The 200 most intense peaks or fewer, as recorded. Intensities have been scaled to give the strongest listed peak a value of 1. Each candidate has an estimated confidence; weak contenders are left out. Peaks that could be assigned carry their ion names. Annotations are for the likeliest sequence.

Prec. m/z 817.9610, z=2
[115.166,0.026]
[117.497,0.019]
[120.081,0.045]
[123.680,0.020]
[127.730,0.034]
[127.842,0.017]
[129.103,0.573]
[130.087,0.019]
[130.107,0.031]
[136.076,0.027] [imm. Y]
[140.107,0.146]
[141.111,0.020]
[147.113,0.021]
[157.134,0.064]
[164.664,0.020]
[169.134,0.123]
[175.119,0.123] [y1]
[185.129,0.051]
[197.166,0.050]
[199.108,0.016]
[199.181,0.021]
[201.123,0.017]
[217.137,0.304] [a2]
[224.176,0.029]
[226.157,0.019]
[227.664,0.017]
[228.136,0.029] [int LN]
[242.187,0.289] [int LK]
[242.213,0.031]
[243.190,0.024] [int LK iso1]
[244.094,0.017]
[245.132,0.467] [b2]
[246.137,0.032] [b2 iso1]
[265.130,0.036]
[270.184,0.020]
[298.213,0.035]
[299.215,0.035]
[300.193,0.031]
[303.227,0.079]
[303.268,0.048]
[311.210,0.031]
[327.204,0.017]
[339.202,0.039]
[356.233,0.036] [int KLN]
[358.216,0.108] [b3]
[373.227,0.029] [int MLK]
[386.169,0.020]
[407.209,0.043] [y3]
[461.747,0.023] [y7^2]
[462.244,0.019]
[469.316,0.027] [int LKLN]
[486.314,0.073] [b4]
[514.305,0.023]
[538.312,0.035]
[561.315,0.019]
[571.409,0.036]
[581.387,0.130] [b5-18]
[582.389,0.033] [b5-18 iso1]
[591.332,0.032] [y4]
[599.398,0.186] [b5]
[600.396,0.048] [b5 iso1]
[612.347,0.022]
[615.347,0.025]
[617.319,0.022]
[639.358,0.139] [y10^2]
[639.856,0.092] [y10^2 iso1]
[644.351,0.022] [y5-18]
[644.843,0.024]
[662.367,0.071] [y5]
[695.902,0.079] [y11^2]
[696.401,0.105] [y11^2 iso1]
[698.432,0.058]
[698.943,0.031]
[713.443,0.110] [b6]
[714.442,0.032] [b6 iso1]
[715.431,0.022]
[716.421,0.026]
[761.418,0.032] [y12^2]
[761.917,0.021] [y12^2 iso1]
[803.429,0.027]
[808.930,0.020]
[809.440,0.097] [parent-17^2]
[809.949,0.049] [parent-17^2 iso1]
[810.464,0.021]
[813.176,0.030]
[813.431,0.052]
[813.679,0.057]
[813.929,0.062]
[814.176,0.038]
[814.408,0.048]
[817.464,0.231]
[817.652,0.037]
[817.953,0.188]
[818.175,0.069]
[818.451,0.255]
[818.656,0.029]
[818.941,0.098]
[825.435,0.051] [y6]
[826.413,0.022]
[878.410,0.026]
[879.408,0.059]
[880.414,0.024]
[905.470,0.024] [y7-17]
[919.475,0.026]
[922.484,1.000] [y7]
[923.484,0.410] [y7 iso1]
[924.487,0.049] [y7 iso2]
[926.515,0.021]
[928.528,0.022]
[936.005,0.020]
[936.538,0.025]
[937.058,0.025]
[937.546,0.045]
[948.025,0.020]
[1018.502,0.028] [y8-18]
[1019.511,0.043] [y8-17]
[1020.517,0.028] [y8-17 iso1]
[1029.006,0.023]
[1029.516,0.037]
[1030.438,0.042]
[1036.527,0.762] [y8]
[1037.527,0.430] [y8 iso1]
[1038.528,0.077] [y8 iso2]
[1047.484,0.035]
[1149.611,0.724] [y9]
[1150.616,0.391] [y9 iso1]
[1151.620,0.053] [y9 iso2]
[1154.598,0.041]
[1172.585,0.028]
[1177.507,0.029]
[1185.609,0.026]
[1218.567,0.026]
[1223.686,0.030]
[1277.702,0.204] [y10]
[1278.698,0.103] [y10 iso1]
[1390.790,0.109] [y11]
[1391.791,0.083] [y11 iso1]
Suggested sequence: IMLKLNPYAK[Propionyl]TMR (confidence 0.90)
Molecular formula: C74H127N19O18S2
Calculated mass: 1633.9048 Da
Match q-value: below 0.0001
From protein: Large ribosomal subunit protein uL4 (RPL4, P36578)
Residues: 324-336
Measured neutral mass: 1633.907 Da

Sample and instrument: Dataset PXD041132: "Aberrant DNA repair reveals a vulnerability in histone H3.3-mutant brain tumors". Source species: Homo sapiens. Sample details: strain: U2OS; material: cells (histone gel bands from total extract). The peptides come from proteins digested with trypsin. The mass spectrometer used was Q Exactive HF, with HCD as the fragmentation method.